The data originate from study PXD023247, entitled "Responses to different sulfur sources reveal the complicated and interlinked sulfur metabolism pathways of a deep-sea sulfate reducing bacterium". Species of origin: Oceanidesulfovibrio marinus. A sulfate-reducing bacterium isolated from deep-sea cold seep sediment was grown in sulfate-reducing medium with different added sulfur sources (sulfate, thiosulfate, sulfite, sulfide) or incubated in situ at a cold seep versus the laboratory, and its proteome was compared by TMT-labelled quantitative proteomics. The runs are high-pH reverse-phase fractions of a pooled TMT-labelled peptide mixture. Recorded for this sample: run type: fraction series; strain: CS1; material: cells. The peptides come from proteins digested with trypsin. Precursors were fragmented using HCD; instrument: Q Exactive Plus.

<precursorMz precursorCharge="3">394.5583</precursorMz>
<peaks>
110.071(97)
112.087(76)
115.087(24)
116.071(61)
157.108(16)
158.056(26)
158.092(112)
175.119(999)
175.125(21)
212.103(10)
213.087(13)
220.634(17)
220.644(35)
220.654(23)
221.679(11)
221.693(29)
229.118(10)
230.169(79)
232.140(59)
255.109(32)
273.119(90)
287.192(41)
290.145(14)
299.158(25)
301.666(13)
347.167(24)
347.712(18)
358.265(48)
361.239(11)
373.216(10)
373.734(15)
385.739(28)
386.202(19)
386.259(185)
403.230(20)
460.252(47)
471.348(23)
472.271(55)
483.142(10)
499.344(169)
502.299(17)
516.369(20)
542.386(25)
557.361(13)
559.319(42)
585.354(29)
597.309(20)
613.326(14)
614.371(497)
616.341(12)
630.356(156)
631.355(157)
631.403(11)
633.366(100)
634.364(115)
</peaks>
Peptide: (+229.16)-GGQLHLDGR
Confidence in the match: 0.99
Monoisotopic mass: 1180.6516 Da
Share of listed intensity explained: 44%
Bonds covered: 7 of 8
Neutral mass: 1180.653 Da
Identified fragments: 175.119 (y1 +R) | 232.140 (y2 +G) | 347.167 (y3 +D) | 460.252 (y4 +L) | 597.309 (y5 +H) | 299.158 (y5 2+) | 287.192 (b1 +(+229.16)-G) | 472.271 (b3 +GQ) | 585.354 (b4 +L) | 157.108 (y1-H2O) | 158.092 (y1-NH3) | 557.361 (a4) | 110.071 (immonium H) | 112.087 (immonium R-NH3) | 230.169 (whole tag)